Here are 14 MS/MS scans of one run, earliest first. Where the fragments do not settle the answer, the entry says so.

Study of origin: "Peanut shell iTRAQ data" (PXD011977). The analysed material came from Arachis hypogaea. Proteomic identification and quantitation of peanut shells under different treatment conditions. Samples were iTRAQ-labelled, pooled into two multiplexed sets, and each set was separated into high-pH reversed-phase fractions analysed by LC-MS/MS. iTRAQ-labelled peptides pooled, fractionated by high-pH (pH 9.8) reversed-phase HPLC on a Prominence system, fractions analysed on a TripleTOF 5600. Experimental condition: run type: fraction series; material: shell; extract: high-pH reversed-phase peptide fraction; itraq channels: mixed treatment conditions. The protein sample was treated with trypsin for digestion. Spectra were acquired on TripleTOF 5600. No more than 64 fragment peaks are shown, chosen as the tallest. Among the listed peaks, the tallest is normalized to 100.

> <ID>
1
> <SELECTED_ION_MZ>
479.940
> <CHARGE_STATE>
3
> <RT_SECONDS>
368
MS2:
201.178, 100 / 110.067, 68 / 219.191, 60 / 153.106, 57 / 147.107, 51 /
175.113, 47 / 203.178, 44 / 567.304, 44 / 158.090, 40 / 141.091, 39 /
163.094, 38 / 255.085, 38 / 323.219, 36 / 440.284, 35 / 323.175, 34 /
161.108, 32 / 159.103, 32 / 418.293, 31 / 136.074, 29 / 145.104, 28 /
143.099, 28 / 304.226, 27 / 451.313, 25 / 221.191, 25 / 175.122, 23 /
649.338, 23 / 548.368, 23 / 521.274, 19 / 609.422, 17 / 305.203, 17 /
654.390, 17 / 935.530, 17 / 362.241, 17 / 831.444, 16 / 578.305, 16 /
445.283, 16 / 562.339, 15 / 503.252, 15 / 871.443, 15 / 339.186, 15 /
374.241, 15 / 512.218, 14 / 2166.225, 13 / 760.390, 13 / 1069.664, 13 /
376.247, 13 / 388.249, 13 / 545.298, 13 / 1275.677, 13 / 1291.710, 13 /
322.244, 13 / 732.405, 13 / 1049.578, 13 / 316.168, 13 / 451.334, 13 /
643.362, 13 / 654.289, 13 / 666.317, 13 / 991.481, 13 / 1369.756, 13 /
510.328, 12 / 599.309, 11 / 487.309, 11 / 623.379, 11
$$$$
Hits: unknown

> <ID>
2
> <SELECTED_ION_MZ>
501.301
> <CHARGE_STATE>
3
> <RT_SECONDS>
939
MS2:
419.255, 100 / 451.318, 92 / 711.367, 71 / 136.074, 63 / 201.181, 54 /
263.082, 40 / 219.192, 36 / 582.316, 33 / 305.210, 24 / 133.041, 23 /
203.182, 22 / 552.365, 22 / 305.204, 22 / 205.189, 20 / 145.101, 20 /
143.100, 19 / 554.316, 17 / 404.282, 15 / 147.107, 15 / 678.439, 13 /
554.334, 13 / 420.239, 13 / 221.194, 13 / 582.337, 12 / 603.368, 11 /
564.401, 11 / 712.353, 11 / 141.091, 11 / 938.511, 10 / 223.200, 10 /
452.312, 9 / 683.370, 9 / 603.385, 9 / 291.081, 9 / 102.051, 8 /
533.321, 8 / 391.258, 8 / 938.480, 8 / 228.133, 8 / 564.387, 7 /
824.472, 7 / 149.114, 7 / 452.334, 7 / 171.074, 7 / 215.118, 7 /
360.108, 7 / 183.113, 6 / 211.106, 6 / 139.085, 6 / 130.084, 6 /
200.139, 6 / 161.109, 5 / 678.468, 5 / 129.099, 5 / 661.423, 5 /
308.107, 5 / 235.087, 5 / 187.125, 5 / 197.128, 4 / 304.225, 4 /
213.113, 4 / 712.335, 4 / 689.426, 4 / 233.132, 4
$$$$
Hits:
1. (itraq8)-NYEINLK(itraq8), very likely, 90%
What each peak is:
Imm-Y: 136.074
internal IN-CO: 200.139
internal IN: 228.133
tag ion: 305.210
a1: 391.258
b1: 419.255
y1: 451.318
y6-H2O++: 533.321
a2: 554.316
y2: 564.401
b2: 582.316
y3-NH3: 661.423
y3: 678.439
a3: 683.370
b3: 711.367
b5: 938.480

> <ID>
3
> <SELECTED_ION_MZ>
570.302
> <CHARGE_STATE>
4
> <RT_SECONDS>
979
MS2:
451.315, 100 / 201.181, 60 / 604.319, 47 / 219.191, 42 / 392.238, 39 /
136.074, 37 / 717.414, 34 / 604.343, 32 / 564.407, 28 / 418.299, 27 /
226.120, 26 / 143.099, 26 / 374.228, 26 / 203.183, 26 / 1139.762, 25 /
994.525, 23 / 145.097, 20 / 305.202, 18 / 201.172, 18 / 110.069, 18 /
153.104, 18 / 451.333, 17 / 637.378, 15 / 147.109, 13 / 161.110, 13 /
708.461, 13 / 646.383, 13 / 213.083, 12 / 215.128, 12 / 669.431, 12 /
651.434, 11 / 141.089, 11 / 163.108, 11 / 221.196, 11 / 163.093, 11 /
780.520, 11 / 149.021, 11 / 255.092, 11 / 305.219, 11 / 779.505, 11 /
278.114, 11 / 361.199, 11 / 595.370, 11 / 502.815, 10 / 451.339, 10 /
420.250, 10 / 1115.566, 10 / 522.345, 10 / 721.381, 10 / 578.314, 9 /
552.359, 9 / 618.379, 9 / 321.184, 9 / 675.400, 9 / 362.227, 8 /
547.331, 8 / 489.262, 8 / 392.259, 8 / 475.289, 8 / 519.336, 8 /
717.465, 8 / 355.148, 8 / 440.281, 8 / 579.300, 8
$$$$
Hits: unassigned

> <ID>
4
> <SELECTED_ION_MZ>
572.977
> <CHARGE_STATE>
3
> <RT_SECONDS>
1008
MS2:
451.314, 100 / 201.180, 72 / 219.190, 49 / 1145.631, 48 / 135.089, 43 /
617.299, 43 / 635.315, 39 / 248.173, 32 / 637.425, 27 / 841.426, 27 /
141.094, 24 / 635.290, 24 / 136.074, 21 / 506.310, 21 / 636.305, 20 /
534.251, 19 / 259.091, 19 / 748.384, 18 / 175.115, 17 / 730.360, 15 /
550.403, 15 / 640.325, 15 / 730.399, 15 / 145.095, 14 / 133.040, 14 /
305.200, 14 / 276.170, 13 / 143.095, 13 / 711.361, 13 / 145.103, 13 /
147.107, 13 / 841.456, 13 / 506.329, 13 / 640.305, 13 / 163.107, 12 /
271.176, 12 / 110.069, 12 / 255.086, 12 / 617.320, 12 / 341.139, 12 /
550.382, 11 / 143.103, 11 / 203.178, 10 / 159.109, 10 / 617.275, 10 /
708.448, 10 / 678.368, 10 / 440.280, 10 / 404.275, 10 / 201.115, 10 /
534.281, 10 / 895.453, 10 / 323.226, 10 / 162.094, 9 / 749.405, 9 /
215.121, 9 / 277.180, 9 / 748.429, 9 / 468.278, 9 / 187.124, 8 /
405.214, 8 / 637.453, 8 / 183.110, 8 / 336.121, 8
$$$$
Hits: no reliable match

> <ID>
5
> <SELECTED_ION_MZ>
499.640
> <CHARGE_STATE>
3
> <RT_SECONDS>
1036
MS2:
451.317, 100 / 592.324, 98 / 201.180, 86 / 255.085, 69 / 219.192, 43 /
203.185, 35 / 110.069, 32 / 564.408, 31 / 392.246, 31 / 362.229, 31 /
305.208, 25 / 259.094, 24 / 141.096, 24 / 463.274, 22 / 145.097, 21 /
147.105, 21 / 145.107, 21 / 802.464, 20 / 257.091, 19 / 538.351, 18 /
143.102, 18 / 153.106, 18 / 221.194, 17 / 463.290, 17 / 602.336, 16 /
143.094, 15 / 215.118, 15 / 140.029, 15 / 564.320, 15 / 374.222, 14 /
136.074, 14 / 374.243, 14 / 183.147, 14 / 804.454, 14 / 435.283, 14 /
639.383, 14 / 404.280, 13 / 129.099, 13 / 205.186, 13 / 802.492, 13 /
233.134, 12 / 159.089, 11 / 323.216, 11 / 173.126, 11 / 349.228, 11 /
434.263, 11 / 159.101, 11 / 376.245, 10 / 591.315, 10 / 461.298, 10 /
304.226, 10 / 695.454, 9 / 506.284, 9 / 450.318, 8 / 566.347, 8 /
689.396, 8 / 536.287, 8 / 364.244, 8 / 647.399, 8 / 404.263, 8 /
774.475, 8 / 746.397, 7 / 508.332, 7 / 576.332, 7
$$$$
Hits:
1. (itraq8)-SAEPLMLK(itraq8), likely, 80%
What each peak is:
a1: 364.244
b1: 392.246
a2: 435.283
y1: 451.317
b2: 463.274
a3: 564.320
y2: 564.408
b3: 592.324
y3: 695.454
b5: 802.464

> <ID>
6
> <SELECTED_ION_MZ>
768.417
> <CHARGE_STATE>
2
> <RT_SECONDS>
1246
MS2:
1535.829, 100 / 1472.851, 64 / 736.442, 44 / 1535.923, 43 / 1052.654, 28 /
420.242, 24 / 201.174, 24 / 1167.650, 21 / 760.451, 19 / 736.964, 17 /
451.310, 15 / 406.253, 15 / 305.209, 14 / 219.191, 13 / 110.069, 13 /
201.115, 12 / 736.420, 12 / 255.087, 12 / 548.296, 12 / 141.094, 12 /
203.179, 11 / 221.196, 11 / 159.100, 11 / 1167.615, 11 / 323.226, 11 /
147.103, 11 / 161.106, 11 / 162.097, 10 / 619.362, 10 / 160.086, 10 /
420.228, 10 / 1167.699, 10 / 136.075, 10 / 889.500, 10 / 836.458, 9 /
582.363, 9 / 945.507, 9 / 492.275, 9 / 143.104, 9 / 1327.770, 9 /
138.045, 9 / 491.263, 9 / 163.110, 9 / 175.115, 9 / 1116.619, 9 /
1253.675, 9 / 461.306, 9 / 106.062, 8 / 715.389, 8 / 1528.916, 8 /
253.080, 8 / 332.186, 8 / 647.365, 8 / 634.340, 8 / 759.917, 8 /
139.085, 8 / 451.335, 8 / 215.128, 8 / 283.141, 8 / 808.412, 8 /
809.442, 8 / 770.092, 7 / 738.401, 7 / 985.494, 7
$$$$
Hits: unassigned

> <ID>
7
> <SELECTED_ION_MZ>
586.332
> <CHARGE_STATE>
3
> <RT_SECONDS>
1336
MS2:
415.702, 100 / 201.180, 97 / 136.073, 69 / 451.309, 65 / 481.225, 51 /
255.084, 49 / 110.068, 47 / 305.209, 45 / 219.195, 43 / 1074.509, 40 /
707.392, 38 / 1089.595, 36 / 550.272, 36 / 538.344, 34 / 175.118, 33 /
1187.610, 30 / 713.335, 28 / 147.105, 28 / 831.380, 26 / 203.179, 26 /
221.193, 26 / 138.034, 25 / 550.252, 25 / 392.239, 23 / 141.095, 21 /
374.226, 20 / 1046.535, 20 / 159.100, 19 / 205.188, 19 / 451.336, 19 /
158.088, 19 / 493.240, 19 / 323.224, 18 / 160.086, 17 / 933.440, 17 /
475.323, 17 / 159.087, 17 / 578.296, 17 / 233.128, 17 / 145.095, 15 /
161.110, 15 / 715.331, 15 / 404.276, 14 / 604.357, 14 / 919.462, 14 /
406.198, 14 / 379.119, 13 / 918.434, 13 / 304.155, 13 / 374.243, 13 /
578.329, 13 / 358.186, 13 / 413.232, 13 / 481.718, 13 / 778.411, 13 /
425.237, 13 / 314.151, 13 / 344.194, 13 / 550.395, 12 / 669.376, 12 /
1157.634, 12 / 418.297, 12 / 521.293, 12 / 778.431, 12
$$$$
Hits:
1. (itraq8)-SISDAAADALSK(itraq8), long shot, 35%
2. (itraq8)-EIEK(itraq8)VGSSSGR, long shot, 15%
The evidence is split between these peptides.
What each peak is (best match):
b1: 392.239
y2: 538.344
b4: 707.392
b5: 778.431

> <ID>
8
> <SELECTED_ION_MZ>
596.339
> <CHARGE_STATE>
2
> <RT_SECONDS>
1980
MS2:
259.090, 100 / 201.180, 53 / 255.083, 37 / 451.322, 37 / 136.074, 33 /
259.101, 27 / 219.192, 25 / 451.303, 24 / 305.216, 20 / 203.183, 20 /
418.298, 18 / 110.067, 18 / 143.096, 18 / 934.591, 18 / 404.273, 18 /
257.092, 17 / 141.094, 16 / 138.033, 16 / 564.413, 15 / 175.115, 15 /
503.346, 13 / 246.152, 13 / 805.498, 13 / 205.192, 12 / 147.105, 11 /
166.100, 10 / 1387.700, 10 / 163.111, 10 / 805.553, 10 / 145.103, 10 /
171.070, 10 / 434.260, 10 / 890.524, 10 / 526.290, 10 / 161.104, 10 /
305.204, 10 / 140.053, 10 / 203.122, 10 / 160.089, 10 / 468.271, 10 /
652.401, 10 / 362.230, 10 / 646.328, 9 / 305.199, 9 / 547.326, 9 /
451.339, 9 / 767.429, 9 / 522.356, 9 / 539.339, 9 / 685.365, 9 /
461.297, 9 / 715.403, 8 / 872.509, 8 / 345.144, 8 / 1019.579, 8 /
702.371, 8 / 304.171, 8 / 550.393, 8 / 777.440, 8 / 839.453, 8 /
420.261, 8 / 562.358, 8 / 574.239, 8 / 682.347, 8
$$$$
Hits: unidentified

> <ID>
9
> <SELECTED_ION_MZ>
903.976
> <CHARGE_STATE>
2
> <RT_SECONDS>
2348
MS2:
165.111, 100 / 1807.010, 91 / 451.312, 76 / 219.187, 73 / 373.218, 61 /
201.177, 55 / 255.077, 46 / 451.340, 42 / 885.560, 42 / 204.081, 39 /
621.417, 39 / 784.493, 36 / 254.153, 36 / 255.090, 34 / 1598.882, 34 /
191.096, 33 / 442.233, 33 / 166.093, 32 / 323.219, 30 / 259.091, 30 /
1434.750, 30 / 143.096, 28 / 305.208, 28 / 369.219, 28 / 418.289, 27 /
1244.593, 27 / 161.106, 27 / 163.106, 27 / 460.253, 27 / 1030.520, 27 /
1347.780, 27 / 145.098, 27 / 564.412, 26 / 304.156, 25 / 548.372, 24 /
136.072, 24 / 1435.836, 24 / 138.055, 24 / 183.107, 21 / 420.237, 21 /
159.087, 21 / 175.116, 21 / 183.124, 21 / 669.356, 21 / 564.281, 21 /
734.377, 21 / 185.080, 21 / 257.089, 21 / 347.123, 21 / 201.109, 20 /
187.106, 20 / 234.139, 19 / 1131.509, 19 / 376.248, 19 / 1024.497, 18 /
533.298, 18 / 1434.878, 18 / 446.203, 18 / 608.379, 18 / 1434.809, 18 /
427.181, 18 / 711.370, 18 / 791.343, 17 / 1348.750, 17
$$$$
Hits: unassigned

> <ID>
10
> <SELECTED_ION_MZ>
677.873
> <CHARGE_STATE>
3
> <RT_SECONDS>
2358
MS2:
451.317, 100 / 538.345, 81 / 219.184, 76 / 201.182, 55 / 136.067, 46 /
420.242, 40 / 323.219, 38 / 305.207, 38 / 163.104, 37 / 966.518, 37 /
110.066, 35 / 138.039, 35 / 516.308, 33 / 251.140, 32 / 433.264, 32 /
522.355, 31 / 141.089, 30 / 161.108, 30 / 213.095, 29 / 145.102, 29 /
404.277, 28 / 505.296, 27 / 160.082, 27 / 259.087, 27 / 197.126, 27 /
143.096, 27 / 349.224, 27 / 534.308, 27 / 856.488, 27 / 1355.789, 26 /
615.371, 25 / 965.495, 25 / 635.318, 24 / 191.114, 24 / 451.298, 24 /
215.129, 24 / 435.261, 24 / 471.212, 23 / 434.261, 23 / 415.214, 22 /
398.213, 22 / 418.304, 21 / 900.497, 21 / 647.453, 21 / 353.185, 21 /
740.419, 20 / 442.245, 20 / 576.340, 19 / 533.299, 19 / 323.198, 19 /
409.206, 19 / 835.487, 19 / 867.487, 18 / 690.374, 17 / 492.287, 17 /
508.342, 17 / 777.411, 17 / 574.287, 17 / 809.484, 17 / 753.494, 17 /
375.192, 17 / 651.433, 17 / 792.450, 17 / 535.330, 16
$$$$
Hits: unknown

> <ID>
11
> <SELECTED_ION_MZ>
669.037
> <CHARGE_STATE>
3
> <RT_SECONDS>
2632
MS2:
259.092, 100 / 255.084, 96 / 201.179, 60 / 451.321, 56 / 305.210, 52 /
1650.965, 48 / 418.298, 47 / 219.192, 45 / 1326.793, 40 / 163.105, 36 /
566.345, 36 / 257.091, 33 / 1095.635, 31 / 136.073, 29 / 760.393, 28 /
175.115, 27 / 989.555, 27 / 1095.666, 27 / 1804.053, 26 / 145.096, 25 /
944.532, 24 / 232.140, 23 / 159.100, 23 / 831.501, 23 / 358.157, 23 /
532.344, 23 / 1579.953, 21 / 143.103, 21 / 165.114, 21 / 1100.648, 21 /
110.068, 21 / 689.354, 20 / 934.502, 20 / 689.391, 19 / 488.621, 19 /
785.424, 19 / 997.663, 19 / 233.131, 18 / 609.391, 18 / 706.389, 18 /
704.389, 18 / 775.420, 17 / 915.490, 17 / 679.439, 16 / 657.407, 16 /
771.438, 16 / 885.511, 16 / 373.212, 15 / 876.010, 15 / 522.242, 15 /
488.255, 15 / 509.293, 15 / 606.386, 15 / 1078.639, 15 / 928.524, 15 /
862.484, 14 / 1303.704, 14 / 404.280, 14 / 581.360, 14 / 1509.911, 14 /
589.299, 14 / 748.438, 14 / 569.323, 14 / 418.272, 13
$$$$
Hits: no reliable match

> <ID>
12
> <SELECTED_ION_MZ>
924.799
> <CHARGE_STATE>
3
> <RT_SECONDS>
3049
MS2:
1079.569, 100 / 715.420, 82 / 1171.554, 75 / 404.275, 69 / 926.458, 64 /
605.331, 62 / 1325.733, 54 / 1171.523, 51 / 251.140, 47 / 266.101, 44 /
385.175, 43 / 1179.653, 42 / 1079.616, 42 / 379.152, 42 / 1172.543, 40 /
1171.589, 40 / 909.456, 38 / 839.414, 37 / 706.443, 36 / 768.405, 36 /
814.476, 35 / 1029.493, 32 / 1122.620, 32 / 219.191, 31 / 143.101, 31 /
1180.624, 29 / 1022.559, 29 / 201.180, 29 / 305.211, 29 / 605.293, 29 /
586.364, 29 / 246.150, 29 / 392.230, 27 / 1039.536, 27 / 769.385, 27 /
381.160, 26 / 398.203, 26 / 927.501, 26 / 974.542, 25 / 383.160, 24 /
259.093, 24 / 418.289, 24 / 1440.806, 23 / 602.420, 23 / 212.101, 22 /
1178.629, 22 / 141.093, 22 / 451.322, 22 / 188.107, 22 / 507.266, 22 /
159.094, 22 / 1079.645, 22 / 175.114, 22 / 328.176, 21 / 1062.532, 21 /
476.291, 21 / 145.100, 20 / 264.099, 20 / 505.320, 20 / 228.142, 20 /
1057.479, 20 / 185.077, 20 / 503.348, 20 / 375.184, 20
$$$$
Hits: unassigned

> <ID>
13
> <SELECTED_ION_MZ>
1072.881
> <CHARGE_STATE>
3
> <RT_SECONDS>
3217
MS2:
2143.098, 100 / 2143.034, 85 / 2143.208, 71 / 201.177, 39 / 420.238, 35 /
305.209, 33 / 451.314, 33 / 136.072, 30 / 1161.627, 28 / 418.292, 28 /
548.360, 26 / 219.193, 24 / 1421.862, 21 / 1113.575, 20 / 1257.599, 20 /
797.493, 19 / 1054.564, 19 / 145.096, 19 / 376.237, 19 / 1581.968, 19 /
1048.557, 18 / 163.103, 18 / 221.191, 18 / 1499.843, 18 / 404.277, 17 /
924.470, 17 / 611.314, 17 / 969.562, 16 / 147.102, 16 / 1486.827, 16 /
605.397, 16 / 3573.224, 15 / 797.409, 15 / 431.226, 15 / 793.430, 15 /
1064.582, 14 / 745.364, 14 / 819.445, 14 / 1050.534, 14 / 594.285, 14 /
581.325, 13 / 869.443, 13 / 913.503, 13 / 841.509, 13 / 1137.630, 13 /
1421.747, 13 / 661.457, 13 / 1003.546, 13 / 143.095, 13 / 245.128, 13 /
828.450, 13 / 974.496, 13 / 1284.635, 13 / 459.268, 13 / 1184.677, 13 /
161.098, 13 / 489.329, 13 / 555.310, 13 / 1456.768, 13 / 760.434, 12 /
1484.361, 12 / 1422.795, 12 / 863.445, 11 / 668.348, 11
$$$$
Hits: none found

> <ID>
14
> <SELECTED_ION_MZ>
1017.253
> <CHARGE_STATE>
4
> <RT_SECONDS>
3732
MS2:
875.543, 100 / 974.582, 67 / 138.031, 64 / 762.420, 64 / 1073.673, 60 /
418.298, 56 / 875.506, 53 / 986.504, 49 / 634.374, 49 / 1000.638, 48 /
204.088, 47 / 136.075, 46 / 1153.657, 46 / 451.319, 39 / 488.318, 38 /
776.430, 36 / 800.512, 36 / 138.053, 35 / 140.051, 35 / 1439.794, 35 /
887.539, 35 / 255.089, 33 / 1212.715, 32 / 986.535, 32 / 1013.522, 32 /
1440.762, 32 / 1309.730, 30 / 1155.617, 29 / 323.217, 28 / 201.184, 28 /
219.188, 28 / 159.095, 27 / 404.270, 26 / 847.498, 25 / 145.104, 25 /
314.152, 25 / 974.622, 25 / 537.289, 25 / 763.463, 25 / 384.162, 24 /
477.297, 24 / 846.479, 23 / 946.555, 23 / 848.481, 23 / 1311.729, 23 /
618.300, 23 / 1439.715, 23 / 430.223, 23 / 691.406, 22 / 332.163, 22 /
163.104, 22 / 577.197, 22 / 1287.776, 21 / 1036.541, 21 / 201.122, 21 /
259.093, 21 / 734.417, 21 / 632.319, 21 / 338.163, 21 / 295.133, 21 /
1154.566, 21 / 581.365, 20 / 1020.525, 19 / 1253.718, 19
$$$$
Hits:
1. (itraq8)-IYFEELLPSFVASGDDGNYAQTAASDLSLLQAISR, toss-up, 60%
What each peak is:
Imm-Y: 136.075
b1: 418.298
b2: 581.365
y7: 800.512
y8: 887.539
b5: 986.504
y9: 1000.638
b8: 1309.730